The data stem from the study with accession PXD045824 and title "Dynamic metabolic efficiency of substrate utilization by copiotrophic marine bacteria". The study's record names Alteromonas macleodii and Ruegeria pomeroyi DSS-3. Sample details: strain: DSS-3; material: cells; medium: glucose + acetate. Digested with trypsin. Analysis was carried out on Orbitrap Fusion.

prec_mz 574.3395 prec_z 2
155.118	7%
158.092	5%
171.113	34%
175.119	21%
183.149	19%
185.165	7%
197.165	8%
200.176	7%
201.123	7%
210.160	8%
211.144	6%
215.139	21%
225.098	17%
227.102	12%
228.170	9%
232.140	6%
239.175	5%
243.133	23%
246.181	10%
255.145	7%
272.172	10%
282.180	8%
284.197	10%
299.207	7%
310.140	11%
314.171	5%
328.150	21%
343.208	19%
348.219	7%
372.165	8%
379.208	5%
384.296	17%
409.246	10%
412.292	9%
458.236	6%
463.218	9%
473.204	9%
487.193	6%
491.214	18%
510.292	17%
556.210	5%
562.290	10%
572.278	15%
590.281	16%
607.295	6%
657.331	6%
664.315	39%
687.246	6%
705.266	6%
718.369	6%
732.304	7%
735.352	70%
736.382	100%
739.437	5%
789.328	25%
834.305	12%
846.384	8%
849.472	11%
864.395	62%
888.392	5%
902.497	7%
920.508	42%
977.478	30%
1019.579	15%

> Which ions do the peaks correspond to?
a2	200.176
b2-H2O	210.160
b2-NH3	211.144
b2	228.170
y2	246.181
b3-NH3	282.180
b3	299.207
int PET-H2O	310.140
int PET	328.150
a4	384.296
y3	409.246
b4	412.292
int PETY	491.214
y4	510.292
int PETYV	590.281
y6	736.382
b7	739.437
y7	849.472
b8	902.497
y8	920.508
y9	1019.579

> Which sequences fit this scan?
KVAIPETYVK
Reliability: very high
Also possible: n/a
Probable co-eluting peptide: AVIEAGNNFGR [z=2] - b2 171.113, y1 175.119, y2 232.140, b3 284.197, y3 379.208, y5 607.295, y6 664.315, y7 735.352, y8 864.395, y9 977.478